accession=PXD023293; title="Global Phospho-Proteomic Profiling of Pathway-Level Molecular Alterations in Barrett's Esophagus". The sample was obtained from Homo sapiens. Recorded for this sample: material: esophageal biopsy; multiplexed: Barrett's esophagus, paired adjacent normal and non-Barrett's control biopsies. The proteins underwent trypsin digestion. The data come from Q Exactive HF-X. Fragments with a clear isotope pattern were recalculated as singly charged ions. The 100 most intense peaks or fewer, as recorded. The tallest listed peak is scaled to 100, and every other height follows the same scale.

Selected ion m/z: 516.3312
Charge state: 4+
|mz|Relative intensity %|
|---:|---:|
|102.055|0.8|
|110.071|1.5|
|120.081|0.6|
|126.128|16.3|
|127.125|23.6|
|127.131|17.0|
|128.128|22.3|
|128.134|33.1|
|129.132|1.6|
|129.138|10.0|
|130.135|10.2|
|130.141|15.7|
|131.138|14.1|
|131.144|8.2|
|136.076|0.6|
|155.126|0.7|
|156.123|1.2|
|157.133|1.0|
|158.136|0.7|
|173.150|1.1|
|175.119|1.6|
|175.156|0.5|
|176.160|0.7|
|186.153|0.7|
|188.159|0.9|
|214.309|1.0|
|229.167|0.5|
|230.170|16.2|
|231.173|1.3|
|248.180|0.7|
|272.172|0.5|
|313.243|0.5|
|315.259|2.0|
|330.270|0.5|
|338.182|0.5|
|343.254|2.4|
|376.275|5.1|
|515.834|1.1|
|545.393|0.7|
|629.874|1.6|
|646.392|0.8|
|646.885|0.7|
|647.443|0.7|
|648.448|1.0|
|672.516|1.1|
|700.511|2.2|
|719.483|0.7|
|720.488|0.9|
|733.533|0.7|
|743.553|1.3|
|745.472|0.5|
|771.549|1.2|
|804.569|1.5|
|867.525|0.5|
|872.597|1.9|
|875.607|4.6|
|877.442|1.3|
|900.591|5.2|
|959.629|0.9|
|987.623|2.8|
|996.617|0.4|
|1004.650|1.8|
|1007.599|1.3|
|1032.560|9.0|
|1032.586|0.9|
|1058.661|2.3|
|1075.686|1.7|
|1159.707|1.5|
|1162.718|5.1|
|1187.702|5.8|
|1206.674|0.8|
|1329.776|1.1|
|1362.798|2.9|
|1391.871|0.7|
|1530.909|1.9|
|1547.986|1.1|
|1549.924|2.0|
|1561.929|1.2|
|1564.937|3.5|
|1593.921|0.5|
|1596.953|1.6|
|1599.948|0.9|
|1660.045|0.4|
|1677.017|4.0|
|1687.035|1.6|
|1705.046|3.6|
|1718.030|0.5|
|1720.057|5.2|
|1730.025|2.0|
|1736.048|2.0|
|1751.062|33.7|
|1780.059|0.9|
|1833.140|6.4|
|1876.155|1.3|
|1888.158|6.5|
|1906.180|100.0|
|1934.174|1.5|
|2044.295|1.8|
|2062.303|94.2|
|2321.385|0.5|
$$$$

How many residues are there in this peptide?
The peptide has 11 residues.

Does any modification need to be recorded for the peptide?
Yes, modified as follows: a TMT 6/10/11-plex tag on the N-terminus, a TMT 6/10/11-plex tag on K2, a TMT 6/10/11-plex tag on K10 and a TMT 6/10/11-plex tag on K11.

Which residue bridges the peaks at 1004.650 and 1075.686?
Observed difference: 71.036. Matching residue: alanine (A). Residue mass: 71.037.

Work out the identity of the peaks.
{"376.275": "y1", "733.533": "y2", "804.569": "y3", "875.607": "y4", "1004.650": "y5", "1075.686": "y6", "1162.718": "y7", "1362.798": "y9", "1720.057": "y10", "343.254": "b1", "700.511": "b2", "771.549": "b3", "900.591": "b4", "987.623": "b5", "1058.661": "b6", "1187.702": "b7", "629.874": "b8(2+)", "1329.776": "b9", "1687.035": "b10", "315.259": "a1", "672.516": "a2", "743.553": "a3", "872.597": "a4", "959.629": "a5", "1159.707": "a7", "2062.303": "parent", "102.055": "immonium E", "230.170": "cleaved tag", "126.128": "reporter", "127.125": "reporter", "127.131": "reporter", "128.128": "reporter", "128.134": "reporter", "129.132": "reporter", "129.138": "reporter", "130.135": "reporter", "130.141": "reporter", "131.138": "reporter", "131.144": "reporter", "231.173": "cleaved tag 13C"}

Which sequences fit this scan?
[+229.1629]-IK[+229.1629]AESAEAAK[+229.1629]K[+229.1629] - 99%